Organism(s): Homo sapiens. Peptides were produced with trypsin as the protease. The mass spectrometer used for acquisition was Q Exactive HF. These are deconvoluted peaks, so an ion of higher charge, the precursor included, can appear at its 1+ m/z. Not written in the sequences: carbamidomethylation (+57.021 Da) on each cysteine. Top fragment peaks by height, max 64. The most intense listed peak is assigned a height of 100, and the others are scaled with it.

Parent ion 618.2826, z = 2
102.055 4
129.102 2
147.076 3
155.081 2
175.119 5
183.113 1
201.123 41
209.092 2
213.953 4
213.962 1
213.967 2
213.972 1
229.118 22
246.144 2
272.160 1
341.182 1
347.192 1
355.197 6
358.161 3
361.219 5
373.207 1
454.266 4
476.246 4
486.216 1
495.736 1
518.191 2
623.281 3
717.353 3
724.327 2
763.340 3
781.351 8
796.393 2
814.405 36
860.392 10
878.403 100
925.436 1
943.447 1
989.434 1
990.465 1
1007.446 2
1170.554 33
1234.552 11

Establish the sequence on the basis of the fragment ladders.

For precursor m/z 618.2826 and charge 2+: neutral mass 1234.551 Da.

y fragments, read from the C-terminus, starting with one water and one proton (19.018):
y1 175.119: +156.101 = R
y3 361.219: +186.100 = a gap, perhaps S + V
y4 476.246: +115.027 = D
y5 623.281: +147.035 = M(+15.99)
y6 724.327: +101.046 = T
y7 781.351: +57.024 = G
y8 878.403: +97.052 = P
y9 1007.446: +129.043 = E
From the last y ion up to MH+: 228.11 = a gap, perhaps D + L/I, or E + V, or M + P

b series, reading in from the N-terminus, initial value a proton (1.007):
b2 229.118: +228.111 = a gap, perhaps D + L/I, or E + V, or M + P
b3 358.161: +129.043 = E

Reading, N- to C-terminus: <gap 228.111>EPGTM[Oxidation]D<gap 186.100>R (unresolved stretches are given as masses).

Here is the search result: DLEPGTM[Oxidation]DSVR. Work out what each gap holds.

The gap of 228.111 is DL, calculated 228.111.
The gap of 186.100 is SV, calculated 186.100.
The whole peptide comes to 1234.550 Da, against 1234.551 measured.

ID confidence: 99%
Interpreted peaks:
mz,ion
102.055,Imm-E
155.081,internal PG
175.119,y1
201.123,a2
229.118,b2
358.161,b3
361.219,y3
476.246,y4
518.191,internal PGTM[Oxidation]D
623.281,y5
717.353,y7-CH4SO
724.327,y6
763.340,y7-H2O
781.351,y7
814.405,y8-CH4SO
860.392,y8-H2O
878.403,y8
943.447,y9-CH4SO
989.434,y9-H2O
1007.446,y9